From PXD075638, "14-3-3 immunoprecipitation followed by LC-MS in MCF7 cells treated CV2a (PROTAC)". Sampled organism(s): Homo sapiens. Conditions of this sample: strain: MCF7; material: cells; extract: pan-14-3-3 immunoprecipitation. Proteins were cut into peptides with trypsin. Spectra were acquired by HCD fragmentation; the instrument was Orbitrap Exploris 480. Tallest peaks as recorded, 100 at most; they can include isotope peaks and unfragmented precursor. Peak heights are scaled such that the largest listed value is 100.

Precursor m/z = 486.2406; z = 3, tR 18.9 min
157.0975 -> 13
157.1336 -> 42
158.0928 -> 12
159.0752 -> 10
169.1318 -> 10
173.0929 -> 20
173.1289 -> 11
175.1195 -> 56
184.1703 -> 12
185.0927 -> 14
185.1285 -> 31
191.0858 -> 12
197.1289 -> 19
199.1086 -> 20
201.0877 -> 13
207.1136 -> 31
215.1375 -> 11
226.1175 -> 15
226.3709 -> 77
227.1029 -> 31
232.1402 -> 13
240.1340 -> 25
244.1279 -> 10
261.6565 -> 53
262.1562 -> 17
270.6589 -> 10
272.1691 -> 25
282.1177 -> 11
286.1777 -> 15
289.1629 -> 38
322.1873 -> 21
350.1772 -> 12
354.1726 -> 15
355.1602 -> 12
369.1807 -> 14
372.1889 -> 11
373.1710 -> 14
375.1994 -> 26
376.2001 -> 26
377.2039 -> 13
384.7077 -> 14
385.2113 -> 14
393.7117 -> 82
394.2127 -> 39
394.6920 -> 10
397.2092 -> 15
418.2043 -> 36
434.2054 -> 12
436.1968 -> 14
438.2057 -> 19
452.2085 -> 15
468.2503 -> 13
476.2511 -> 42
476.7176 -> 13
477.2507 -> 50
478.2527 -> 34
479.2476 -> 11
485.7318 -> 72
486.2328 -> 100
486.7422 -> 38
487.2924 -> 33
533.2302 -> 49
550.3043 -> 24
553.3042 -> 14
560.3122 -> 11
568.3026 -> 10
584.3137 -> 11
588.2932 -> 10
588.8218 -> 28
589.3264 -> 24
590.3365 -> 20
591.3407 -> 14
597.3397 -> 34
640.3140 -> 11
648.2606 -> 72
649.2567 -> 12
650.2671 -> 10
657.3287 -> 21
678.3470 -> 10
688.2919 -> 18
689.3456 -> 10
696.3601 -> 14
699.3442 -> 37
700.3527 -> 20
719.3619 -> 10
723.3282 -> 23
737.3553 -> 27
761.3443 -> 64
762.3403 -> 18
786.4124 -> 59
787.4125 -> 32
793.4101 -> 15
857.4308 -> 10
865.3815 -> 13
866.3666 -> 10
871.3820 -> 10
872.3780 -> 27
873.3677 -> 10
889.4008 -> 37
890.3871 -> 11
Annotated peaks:
175.1195  y1
232.1402  y2
289.1629  y3
418.2043  y4
533.2302  y5
648.2606  y6
761.3443  y7
889.4008  y8
372.1889  b3
568.3026  b5
696.3601  b6
158.0928  y1-NH3
871.3820  y8-H2O
872.3780  y8-NH3
436.1968  y8-H2O++
240.1340  b2-H2O
354.1726  b3-H2O
355.1602  b3-NH3
452.2085  b4-NH3
226.1175  b4-H2O++
550.3043  b5-H2O
678.3470  b6-H2O
Best match: EKNPVQLDDEGGR 99%
Mods: none | Theoretical neutral mass: 1455.6954 Da | Precursor mass error: +3.1 ppm | Share of listed intensity explained: 24% | Cleavages seen: 9 of 12 | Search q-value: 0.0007 | Organism: Homo sapiens